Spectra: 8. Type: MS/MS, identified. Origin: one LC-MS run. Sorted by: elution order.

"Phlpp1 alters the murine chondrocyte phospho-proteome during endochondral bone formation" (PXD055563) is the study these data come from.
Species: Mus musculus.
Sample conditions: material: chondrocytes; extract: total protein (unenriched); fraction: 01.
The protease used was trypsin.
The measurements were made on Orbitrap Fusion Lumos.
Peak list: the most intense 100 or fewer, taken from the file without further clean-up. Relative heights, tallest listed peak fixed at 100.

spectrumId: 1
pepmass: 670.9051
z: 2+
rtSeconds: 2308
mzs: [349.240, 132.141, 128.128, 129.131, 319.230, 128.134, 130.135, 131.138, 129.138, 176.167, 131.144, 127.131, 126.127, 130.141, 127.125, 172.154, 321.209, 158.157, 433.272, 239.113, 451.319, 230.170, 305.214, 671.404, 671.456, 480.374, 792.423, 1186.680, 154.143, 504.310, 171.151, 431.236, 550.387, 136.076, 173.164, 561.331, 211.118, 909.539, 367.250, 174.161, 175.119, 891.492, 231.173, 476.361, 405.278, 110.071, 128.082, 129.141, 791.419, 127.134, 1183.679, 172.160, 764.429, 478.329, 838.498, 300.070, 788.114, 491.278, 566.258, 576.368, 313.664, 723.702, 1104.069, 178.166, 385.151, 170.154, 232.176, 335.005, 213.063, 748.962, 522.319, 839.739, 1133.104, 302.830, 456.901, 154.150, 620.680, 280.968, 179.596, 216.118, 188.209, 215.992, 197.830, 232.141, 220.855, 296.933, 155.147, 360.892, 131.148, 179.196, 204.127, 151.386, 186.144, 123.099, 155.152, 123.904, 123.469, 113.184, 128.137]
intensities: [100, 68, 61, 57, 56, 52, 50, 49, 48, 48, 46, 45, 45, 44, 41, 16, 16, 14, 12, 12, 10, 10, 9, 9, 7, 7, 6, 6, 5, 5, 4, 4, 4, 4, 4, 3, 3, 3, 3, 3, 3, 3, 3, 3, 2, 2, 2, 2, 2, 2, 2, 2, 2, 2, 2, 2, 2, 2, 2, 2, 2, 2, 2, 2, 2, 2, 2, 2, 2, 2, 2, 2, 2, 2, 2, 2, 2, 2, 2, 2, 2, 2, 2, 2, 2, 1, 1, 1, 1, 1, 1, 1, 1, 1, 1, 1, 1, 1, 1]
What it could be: {"[+304.2071]-QAGTEVK[+304.2071]": "strong, 90%"}
Species: Mus musculus
Order not shown by the fragments: T4-E5
Matched peaks:
132.141	tag reporter
128.128	tag reporter
129.131	tag reporter
128.134	tag reporter
130.135	tag reporter
131.138	tag reporter
129.138	tag reporter
131.144	tag reporter
127.131	tag reporter
126.127	tag reporter
130.141	tag reporter
127.125	tag reporter
433.272	b1
451.319	y1
305.214	tag ion
504.310	b2
550.387	y2
561.331	b3
405.278	a1
129.141	tag reporter
791.419	b5
127.134	tag reporter
131.148	tag reporter
128.137	tag reporter

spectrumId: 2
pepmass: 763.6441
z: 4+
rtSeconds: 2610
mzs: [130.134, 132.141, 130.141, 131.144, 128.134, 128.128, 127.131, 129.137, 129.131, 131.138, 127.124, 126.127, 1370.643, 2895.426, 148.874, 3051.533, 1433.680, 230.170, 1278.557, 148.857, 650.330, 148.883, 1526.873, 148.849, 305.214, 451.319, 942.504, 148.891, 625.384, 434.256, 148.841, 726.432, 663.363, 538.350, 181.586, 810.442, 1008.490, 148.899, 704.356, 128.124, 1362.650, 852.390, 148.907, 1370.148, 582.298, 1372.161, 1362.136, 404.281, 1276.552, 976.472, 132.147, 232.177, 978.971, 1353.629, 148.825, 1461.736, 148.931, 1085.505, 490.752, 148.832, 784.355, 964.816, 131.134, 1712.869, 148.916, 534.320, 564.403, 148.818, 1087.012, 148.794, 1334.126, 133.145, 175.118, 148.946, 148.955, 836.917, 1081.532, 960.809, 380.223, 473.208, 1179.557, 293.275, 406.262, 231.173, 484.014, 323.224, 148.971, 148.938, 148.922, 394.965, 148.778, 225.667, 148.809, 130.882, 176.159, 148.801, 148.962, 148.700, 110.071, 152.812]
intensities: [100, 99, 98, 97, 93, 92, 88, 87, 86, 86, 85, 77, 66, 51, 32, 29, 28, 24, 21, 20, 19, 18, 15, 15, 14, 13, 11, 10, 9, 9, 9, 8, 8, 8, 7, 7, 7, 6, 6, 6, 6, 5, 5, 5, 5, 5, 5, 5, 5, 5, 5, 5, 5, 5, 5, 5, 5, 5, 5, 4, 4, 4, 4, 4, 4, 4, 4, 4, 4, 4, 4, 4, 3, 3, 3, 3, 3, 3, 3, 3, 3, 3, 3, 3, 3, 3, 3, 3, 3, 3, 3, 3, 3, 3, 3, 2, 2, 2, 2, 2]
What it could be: {"[+304.2071]-ETDSDRNPVDK[+304.2071]EDTDTSSK[+304.2071]": "very strong, 99%"}
Species: Mus musculus
Order not shown by the fragments: T2-D3, S4-D5, N7-D10, K11-D13, T14-D15
Matched peaks:
130.134	tag reporter
132.141	tag reporter
130.141	tag reporter
131.144	tag reporter
128.134	tag reporter
128.128	tag reporter
127.131	tag reporter
129.137	tag reporter
129.131	tag reporter
131.138	tag reporter
127.124	tag reporter
126.127	tag reporter
3051.533	precursor
1433.680	b10
650.330	b3
305.214	tag ion
451.319	y1
942.504	y6
625.384	y3
434.256	b1
726.432	y4
538.350	y2
1008.490	b6
128.124	tag reporter
852.390	b5
132.147	tag reporter
131.134	tag reporter
133.145	tag reporter
406.262	a1

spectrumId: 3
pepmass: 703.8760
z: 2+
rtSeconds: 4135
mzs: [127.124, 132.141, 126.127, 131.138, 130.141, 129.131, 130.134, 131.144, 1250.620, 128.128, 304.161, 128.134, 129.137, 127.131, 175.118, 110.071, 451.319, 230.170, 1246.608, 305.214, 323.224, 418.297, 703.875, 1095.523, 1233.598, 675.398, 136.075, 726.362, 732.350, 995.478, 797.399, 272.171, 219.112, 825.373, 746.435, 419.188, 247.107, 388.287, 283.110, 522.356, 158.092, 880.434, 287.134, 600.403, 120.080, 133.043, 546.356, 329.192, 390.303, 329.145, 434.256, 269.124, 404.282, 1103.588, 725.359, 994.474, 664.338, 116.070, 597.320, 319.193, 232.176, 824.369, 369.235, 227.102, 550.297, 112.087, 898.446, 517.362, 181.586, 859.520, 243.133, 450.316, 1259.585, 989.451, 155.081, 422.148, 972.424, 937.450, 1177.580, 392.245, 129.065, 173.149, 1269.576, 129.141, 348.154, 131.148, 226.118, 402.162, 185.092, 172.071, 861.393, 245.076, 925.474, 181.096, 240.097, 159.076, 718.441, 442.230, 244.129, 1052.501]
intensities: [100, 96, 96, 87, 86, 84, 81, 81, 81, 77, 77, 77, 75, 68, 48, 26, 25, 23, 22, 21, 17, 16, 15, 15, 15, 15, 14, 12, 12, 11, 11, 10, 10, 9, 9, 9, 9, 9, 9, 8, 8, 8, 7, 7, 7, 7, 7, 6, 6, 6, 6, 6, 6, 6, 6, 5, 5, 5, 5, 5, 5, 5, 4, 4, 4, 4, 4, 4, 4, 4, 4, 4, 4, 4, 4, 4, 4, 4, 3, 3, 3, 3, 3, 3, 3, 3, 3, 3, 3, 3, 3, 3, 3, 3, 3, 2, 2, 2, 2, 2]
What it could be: {"[+304.2071]-LQEALEDER": "very strong, 99%"}
Species: Mus musculus
Order not shown by the fragments: none
Matched peaks:
127.124	tag reporter
132.141	tag reporter
126.127	tag reporter
131.138	tag reporter
130.141	tag reporter
129.131	tag reporter
130.134	tag reporter
131.144	tag reporter
128.128	tag reporter
304.161	y2
128.134	tag reporter
129.137	tag reporter
127.131	tag reporter
175.118	y1
305.214	tag ion
418.297	b1
703.875	precursor++
675.398	b3
732.350	y6
746.435	b4
419.188	y3
158.092	y1-NH3
287.134	y2-NH3
546.356	b2
390.303	a1
329.145	int QEA
1103.588	b7
112.087	R-NH3 immonium
859.520	b5
989.451	y8
972.424	y8-NH3
129.141	tag reporter
131.148	tag reporter
402.162	y3-NH3
861.393	y7
718.441	a4
442.230	int QEAL

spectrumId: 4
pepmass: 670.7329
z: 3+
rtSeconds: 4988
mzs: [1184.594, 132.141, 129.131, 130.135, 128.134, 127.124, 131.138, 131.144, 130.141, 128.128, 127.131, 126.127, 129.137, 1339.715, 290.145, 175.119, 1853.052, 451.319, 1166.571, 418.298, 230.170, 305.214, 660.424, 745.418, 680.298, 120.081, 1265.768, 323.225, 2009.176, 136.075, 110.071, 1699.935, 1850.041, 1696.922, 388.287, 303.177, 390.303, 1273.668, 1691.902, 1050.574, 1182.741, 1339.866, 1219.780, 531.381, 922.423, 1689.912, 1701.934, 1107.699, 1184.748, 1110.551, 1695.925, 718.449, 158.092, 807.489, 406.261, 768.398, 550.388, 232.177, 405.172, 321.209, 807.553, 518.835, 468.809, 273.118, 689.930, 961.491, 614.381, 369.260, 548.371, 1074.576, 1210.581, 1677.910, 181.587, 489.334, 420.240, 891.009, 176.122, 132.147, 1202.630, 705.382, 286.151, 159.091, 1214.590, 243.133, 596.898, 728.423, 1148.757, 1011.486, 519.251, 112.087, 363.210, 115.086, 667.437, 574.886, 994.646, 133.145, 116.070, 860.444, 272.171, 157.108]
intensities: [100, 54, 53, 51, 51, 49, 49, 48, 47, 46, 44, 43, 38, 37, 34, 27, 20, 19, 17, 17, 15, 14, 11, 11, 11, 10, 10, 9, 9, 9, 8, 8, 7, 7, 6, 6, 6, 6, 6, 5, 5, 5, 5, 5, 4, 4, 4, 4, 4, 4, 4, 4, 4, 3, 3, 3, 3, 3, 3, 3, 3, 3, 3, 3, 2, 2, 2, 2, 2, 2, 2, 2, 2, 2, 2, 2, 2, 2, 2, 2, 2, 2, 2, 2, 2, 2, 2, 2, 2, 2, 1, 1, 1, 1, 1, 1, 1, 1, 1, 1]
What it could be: {"[+304.2071]-K[+304.2071]AQLTDLLSEQR": "strong, 90%"}
Species: Mus musculus
Order not shown by the fragments: S9-E10
Matched peaks:
132.141	tag reporter
129.131	tag reporter
130.135	tag reporter
128.134	tag reporter
127.124	tag reporter
131.138	tag reporter
131.144	tag reporter
130.141	tag reporter
128.128	tag reporter
127.131	tag reporter
126.127	tag reporter
129.137	tag reporter
175.119	y1
305.214	tag ion
745.418	y6
1265.768	b6
303.177	y2
1273.668	y11
158.092	y1-NH3
468.809	b3++
689.930	b7++
961.491	y8
369.260	b1++
1074.576	y9
176.122	y1 iso1
132.147	tag reporter
1202.630	y10
286.151	y2-NH3
519.251	y4
112.087	R-NH3 immonium
133.145	tag reporter
860.444	y7
157.108	y1-H2O

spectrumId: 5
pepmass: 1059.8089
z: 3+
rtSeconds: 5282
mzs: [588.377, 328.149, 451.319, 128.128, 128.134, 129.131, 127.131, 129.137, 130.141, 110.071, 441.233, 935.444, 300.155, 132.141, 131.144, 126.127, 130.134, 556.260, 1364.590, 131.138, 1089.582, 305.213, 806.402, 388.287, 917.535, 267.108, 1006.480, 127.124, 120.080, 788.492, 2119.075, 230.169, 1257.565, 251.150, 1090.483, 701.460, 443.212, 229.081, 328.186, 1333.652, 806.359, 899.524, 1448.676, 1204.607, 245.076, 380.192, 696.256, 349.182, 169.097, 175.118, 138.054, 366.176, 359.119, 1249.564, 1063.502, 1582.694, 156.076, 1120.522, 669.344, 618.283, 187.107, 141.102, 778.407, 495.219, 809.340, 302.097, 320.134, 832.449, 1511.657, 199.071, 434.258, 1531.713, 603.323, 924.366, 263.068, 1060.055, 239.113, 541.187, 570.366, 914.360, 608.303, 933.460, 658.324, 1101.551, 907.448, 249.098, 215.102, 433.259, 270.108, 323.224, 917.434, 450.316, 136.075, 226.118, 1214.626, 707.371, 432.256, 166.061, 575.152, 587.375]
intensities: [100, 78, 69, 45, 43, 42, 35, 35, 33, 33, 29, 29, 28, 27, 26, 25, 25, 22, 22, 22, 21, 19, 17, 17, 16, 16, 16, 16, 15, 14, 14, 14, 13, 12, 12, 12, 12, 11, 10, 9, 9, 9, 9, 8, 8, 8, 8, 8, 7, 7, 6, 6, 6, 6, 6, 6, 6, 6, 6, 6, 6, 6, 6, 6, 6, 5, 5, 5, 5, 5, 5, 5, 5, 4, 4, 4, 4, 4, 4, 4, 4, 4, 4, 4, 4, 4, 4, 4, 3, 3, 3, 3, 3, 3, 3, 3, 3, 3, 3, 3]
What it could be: {"[+42.0106]-ADVLDLHEAGGEDFAM[+15.9949]DEDGDESIHK[+304.2071]": "very strong, 99%"}
Order not shown by the fragments: A1-D2, G20-D21
Matched peaks:
588.377	y2
328.149	b3
451.319	y1
128.128	tag reporter
128.134	tag reporter
129.131	tag reporter
127.131	tag reporter
129.137	tag reporter
130.141	tag reporter
110.071	H immonium
441.233	b4
935.444	b8
300.155	a3
132.141	tag reporter
131.144	tag reporter
126.127	tag reporter
130.134	tag reporter
556.260	b5
1364.590	b13
131.138	tag reporter
1089.582	y7
305.213	tag ion
806.402	b7
917.535	y5
267.108	int HE
1006.480	b9
127.124	tag reporter
120.080	F immonium
788.492	y4
251.150	int LH
701.460	y3
443.212	int DVLD
229.081	b2
328.186	int DVL
1333.652	y9
899.524	y5-H2O
1448.676	y10
1204.607	y8
245.076	int ED
380.192	int LHE
366.176	int DLH
359.119	int GGED
1249.564	b12
1063.502	b10
1582.694	b15
1120.522	b11
669.344	b6
187.107	int DV-CO
778.407	a7
495.219	int DLHE
302.097	int GED
1511.657	b14
1531.713	y11-CH4SO
263.068	int M[+15.9949]D
239.113	int HE-CO
570.366	y2-H2O
658.324	y9-H2O++
907.448	a8
249.098	int HE-H2O
215.102	int DV
917.434	b8-H2O

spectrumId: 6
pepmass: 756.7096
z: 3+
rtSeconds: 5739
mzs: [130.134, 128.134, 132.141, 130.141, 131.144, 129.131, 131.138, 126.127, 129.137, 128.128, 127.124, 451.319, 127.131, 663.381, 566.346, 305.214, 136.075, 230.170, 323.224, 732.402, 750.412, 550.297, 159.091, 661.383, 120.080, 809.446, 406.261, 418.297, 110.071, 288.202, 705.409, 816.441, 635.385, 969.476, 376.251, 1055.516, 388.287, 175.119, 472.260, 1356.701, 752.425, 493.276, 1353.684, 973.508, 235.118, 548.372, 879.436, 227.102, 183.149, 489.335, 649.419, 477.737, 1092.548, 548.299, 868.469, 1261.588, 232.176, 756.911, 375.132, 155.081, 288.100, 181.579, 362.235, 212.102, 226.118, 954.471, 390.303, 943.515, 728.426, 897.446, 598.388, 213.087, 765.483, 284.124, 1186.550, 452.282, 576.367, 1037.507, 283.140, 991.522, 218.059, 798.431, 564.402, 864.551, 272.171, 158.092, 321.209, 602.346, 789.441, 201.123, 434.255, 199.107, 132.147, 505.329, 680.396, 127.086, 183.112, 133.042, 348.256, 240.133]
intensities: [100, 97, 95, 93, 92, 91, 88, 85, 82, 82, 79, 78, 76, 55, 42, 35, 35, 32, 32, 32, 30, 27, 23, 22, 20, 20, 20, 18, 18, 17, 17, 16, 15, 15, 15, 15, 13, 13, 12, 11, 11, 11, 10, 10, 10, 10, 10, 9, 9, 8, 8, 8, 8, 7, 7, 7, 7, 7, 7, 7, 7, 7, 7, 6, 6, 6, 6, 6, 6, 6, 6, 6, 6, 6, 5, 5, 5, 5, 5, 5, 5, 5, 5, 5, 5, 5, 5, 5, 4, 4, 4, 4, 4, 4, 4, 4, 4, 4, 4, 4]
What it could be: {"[+304.2071]-GMGLSM[+15.9949]GTMIC[+57.0215]GWDK[+304.2071]": "very strong, 99%"}
Species: Mus musculus
Order not shown by the fragments: none
Matched peaks:
130.134	tag reporter
128.134	tag reporter
132.141	tag reporter
130.141	tag reporter
131.144	tag reporter
129.131	tag reporter
131.138	tag reporter
126.127	tag reporter
129.137	tag reporter
128.128	tag reporter
127.124	tag reporter
451.319	y1
127.131	tag reporter
663.381	b4
566.346	y2
305.214	tag ion
732.402	b5-H2O
750.412	b5
550.297	b3
159.091	W immonium
809.446	y4
635.385	a4
969.476	y5
1055.516	b8
752.425	y3
493.276	b2
879.436	b6-H2O
362.235	b1
954.471	b7
897.446	b6
1186.550	b9
1037.507	b8-H2O
991.522	b8-CH4SO
132.147	tag reporter
133.042	C(cam) immonium

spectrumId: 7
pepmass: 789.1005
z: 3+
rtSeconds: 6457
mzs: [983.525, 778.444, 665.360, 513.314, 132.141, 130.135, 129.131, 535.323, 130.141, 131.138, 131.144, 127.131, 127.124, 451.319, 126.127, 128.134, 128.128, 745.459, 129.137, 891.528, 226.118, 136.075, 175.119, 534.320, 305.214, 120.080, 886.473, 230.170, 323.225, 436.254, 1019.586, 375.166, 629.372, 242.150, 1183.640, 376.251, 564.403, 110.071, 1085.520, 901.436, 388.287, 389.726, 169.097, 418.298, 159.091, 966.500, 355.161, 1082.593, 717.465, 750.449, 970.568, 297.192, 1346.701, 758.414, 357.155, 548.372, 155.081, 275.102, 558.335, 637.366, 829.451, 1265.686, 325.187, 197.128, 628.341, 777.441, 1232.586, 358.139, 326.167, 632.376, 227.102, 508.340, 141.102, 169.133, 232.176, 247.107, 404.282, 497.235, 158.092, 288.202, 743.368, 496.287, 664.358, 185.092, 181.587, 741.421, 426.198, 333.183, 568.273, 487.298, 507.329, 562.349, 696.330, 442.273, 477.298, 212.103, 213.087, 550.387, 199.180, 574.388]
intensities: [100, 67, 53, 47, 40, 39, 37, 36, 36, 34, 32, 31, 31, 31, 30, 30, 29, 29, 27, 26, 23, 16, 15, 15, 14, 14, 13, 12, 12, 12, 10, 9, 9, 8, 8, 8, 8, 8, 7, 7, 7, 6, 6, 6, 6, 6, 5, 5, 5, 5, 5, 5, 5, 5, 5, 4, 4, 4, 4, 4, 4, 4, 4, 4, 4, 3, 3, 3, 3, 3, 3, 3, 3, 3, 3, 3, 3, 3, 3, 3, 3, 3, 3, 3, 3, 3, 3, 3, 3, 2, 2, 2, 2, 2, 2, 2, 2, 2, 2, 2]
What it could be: {"[+304.2071]-ATGMLLQYTVPGAEAAAQLR": "very strong, 99%"}
Species: Mus musculus
Order not shown by the fragments: A17-Q18
Matched peaks:
983.525	y10
778.444	b5
665.360	b4
132.141	tag reporter
130.135	tag reporter
129.131	tag reporter
130.141	tag reporter
131.138	tag reporter
131.144	tag reporter
127.131	tag reporter
127.124	tag reporter
126.127	tag reporter
128.134	tag reporter
128.128	tag reporter
129.137	tag reporter
891.528	b6
226.118	int PGA
136.075	Y immonium
175.119	y1
534.320	b3
305.214	tag ion
886.473	y9
1019.586	b7
629.372	y6
242.150	int LQ
1183.640	y12
376.251	b1
966.500	y10-NH3
355.161	int PGAE
1082.593	y11
750.449	a5
1346.701	y13
758.414	y7
155.081	int PG
558.335	y5
637.366	a4
829.451	y8
1265.686	b9-H2O
325.187	int VPGA
197.128	int VP
169.133	int VP-CO
497.235	int PGAEAA
158.092	y1-NH3
288.202	y2
426.198	int PGAEA
487.298	y4
477.298	b2
Apparently also in the isolation window: [+304.2071]-MVPIPAGVFTM[+15.9949]GTDDPQIR (3+), giving y4 513.314, b2 535.323, y5 628.341, b3 632.376, y6 743.368, b4 745.459, y8 901.436, b7 970.568

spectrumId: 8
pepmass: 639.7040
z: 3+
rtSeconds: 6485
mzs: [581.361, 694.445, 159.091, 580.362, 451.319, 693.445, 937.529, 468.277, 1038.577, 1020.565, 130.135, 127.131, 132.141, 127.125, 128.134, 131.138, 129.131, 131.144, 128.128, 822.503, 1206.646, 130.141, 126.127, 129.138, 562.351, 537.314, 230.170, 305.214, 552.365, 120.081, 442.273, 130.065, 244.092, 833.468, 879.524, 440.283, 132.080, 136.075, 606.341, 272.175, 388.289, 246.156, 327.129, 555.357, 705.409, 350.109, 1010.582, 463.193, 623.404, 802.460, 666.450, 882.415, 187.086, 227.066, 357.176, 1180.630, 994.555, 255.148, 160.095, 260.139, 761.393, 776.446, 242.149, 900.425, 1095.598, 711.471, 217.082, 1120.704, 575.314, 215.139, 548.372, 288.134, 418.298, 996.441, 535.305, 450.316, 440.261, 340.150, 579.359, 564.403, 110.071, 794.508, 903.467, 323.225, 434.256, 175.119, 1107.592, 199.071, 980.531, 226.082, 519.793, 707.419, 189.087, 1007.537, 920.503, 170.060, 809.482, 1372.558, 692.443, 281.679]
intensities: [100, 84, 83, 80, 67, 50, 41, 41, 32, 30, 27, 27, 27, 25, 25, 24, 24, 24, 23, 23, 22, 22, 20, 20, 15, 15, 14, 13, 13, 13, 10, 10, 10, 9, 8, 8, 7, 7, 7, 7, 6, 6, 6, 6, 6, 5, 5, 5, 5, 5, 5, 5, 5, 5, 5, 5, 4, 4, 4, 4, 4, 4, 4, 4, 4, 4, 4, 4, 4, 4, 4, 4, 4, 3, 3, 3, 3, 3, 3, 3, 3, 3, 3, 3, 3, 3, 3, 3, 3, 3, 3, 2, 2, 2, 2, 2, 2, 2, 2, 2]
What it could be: {"[+304.2071]-YLLQDTWLEK[+304.2071]": "very strong, 99%"}
Species: Mus musculus
Order not shown by the fragments: none
Matched peaks:
581.361	b2
694.445	b3
159.091	W immonium
580.362	y2
451.319	y1
693.445	y3
937.529	b5
468.277	b1
1038.577	b6
1020.565	b6-H2O
130.135	tag reporter
127.131	tag reporter
132.141	tag reporter
127.125	tag reporter
128.134	tag reporter
131.138	tag reporter
129.131	tag reporter
131.144	tag reporter
128.128	tag reporter
822.503	b4
1206.646	b7-H2O
130.141	tag reporter
126.127	tag reporter
129.138	tag reporter
562.351	y2-H2O
305.214	tag ion
244.092	int QD
879.524	y4
440.283	a1
136.075	Y immonium
1010.582	a6
666.450	a3
357.176	int LQD
160.095	W immonium iso1
260.139	int TW-CO
242.149	int LQ
1095.598	y6
217.082	int DT
288.134	int TW
440.261	y4++
794.508	a4
199.071	int DT-H2O
189.087	int DT-CO
920.503	b5-NH3
281.679	y2-H2O++